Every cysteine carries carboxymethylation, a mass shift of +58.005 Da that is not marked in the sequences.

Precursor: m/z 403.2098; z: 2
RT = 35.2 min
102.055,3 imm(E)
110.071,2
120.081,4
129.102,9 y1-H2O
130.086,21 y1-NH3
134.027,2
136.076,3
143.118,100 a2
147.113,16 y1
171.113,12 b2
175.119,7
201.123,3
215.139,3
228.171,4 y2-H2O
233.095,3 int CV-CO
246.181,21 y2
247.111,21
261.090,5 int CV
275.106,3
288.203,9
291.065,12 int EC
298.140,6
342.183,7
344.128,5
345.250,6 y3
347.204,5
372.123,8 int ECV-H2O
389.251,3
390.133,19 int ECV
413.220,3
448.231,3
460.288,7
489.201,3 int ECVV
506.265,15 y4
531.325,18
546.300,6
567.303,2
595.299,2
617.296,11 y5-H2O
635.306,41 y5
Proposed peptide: GLECVVK (very strong)
Calculated mass: 804.4051 Da
Error: -0.1 ppm
Matched intensity: 71%

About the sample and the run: The sample analysed here came from Sus scrofa. The protease used was trypsin. Data acquired on Orbitrap Fusion.